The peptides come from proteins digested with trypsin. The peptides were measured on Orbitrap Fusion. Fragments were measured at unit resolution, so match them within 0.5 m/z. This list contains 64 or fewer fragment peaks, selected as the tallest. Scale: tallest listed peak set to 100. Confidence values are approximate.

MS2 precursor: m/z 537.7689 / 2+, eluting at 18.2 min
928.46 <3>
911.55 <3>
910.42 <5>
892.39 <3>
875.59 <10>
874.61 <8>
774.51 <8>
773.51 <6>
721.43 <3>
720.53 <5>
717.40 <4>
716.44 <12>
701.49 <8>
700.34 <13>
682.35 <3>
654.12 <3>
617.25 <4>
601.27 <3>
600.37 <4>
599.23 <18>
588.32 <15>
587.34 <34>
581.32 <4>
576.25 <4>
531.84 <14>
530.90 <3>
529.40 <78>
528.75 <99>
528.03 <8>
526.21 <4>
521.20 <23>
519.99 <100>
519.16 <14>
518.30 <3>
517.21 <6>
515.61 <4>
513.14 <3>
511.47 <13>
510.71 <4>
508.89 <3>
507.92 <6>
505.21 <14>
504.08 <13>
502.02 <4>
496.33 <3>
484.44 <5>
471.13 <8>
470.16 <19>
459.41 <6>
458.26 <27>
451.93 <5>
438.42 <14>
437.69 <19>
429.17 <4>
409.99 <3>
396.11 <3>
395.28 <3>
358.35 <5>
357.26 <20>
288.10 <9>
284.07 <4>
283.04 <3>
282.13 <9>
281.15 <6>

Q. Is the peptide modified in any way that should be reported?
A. No modifications to list.

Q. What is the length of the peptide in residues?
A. 10 amino acid residues.

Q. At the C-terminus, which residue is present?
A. Lysine [K].

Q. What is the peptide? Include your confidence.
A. EATGEETPLK (prob. 99%)

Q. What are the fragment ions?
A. 357.26 = y_3, 458.26 = y_4, 587.34 = y_5, 716.44 = y_6, 773.51 = y_7, 437.69 = y_8++, 617.25 = b_6, 284.07 = b_3-H2O, 470.16 = b_5-H2O, 599.23 = b_6-H2O, 700.34 = b_7-H2O, 910.42 = b_9-H2O, 528.75 = precursor-H2O++, 358.35 = y_3 iso1, 459.41 = y_4 iso1, 471.13 = b_5-H2O iso1, 588.32 = y_5 iso1, 600.37 = b_6-H2O iso1, 701.49 = b_7-H2O iso1, 717.40 = y_6 iso1, 911.55 = b_9-H2O iso1

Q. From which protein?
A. Phosphomannomutase/phosphoglucomutase (B2M23_00885, A0AAC9QRH4), residues 178 to 187; number of other genes with the same peptide: 1.

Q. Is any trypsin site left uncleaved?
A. None were missed.